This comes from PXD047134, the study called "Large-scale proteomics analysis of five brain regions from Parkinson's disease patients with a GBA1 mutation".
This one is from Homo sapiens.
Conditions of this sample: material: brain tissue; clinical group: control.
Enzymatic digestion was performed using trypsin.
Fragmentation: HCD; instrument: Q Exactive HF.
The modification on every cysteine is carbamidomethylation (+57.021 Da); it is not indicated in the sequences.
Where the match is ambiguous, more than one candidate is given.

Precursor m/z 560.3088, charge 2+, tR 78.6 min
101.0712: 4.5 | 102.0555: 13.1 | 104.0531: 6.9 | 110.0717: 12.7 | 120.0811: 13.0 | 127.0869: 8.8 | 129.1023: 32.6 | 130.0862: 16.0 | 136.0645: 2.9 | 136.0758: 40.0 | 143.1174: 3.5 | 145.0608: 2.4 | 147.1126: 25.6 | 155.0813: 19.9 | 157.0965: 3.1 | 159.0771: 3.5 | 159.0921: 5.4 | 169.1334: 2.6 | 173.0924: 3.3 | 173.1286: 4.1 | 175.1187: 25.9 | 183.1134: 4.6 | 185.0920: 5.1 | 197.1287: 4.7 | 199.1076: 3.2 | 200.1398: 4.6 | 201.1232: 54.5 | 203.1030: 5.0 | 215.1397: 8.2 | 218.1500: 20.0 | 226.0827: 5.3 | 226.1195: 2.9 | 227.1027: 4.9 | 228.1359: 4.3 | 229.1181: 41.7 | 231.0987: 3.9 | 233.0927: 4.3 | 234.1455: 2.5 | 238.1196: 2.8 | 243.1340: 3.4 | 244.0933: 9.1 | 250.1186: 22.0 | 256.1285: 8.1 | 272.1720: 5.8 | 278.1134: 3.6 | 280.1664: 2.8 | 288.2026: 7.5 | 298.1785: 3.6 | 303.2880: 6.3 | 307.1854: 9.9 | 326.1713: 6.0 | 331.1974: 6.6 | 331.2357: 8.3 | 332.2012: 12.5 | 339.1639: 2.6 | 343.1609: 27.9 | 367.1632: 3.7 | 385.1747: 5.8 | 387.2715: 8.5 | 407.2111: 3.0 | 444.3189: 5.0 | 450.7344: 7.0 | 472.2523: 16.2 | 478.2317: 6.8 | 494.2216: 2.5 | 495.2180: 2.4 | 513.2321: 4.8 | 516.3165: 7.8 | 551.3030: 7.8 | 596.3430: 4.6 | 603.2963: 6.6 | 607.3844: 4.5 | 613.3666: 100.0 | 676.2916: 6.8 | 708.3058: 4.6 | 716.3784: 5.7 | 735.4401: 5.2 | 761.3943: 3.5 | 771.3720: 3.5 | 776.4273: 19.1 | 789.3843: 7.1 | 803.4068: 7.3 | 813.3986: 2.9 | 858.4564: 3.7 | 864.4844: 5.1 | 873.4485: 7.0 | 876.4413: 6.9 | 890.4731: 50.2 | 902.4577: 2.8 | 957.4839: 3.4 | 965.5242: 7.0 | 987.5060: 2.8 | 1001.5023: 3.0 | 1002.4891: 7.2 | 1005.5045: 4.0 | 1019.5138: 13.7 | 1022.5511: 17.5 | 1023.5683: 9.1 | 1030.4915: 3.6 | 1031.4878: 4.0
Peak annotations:
147.1126	y1 +K
218.1500	y2 +A
331.2357	y3 +L
444.3189	y4 +L
607.3844	y5 +Y
735.4401	y6 +Q
864.4844	y7 +E
965.5242	y8 +T
1022.5511	y9 +G
155.0813	b2 +PG
256.1285	b3 +T
385.1747	b4 +E
513.2321	b5 +Q
676.2916	b6 +Y
789.3843	b7 +L
902.4577	b8 +L
129.1023	y1-H2O
130.0862	y1-NH3
200.1398	y2-H2O
201.1232	y2-NH3
238.1196	b3-H2O
367.1632	b4-H2O
495.2180	b5-H2O
771.3720	b7-H2O
127.0869	a2
228.1359	a3
551.3030	precursor-H2O 2+
101.0712	imm. Q
102.0555	imm. E
136.0758	imm. Y
Assignment: PGTEQYLLAK
Confidence: 99%
PTMs: none; Precursor error: +5.2 ppm; Protein: Sorting nexin-9 (SNX9, Q9Y5X1); Position in protein: 214-223; Measured neutral mass: 1118.603 Da